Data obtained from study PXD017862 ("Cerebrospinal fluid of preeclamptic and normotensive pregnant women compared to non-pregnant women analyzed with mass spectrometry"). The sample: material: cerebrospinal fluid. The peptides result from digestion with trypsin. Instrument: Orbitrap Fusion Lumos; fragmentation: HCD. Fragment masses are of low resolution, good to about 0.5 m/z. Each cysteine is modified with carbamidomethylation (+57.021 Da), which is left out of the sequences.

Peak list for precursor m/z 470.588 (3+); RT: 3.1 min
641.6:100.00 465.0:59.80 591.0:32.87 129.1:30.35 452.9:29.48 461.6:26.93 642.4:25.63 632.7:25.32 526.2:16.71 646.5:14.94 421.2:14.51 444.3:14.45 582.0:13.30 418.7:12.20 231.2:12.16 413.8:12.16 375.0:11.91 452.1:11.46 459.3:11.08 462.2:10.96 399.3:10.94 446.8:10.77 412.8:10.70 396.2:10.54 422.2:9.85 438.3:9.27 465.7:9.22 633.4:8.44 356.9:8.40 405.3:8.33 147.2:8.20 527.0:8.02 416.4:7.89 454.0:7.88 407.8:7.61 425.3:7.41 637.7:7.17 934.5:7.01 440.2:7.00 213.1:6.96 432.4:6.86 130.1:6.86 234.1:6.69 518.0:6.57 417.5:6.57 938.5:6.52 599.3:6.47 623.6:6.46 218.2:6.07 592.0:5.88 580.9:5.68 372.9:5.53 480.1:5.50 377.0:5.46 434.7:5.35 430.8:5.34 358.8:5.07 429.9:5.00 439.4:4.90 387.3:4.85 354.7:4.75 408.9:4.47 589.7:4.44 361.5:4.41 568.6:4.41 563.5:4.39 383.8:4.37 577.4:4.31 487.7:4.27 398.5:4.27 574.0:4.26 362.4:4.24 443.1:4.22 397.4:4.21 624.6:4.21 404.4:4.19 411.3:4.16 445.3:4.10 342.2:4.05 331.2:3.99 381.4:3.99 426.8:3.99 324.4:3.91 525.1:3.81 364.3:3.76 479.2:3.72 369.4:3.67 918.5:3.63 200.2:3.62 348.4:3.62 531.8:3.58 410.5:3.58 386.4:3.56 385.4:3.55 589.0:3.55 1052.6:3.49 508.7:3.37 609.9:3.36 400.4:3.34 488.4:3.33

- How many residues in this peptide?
  Its length is 12 residues.

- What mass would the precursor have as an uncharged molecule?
  It is 1408.742 Da, since (m/z − 1.00728) × 3 gives that value.

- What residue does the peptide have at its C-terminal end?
  That is lysine (K).

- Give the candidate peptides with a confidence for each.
  KTELPREHANSK - near certain

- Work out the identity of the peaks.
  641.6 y11²⁺
465.0 prec-H2O³⁺
591.0 y10²⁺
129.1 y1-H2O
632.7 b11²⁺ or y11-H2O²⁺
526.2 y9²⁺
421.2 y7²⁺
444.3 a4
582.0 y10-H2O²⁺
418.7 b7-H2O²⁺
147.2 y1
234.1 y2
938.5 y8

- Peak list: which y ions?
  y1, y2, y7, y8, y9, y10 and y11.

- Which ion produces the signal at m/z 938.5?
  m/z 938.5 represents y8, namely the last 8 residues (PREHANSK), charge 1+.